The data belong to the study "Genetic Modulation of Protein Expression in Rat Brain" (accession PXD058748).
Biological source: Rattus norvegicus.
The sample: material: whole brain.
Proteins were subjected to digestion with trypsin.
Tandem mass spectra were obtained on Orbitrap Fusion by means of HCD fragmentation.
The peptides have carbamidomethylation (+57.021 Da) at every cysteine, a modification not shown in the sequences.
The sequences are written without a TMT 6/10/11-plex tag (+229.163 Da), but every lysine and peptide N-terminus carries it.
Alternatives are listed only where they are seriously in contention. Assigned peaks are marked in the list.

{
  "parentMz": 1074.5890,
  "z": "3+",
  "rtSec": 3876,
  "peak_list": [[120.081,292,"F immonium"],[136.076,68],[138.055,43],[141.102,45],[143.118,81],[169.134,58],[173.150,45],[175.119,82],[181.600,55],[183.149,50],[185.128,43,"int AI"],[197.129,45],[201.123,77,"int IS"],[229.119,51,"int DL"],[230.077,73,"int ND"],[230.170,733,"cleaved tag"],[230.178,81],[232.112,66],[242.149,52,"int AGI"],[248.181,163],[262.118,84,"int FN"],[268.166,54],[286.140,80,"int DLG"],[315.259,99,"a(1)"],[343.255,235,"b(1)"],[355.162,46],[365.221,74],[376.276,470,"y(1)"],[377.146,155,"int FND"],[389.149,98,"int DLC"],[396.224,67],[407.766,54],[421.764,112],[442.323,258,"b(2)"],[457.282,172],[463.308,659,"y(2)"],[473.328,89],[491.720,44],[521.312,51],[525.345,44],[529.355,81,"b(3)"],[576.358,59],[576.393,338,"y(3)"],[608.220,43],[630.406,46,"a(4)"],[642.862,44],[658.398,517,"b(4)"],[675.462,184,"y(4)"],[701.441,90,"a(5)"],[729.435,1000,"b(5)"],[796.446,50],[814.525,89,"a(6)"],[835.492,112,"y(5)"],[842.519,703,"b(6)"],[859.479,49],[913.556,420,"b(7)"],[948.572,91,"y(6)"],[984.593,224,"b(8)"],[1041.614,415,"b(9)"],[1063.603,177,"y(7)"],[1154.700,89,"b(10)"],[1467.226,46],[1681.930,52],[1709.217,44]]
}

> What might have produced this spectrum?
LVSEAIAAGIFNDLGSGSNIDLCVISK, 99%

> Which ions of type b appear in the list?
b1, b2, b3, b4, b5, b6, b7, b8, b9 and b10.

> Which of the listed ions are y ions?
y1, y2, y3, y4, y5, y6 and y7.

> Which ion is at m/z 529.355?
m/z 529.355 corresponds to b(3), i.e. the first 3 residues (LVS), charge 1+.

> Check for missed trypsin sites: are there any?
None.